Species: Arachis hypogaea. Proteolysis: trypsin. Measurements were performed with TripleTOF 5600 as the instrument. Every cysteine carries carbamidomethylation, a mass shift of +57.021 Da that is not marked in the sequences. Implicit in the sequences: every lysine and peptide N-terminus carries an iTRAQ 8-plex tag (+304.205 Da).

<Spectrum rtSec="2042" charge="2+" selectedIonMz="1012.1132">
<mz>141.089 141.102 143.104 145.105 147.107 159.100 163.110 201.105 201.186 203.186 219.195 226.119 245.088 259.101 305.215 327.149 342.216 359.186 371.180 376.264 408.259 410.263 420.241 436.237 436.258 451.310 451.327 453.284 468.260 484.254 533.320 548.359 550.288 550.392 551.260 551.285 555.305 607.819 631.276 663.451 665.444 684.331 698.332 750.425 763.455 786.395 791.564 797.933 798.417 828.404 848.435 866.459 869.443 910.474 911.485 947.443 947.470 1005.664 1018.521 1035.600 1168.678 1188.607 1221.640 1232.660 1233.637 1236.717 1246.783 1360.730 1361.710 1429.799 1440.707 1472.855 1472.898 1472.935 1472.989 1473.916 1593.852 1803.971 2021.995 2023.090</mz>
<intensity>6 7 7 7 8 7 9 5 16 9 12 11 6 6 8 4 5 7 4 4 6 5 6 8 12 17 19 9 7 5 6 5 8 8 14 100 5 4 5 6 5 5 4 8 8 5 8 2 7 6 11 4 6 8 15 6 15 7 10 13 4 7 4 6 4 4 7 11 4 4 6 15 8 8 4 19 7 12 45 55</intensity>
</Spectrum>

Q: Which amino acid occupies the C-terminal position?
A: The residue is lysine (K).

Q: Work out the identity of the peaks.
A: 305.215: whole tag, 408.259: a1, 436.258: b1, 451.310: y1, 550.392: y2, 551.285: b2, 947.470: b6, 1005.664: y6, 1018.521: b7, 1232.660: b9, 1246.783: y9, 1360.730: b10, 1472.898: y11

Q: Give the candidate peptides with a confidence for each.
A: MDPEAVATLQLVK 99%

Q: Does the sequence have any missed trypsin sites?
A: None.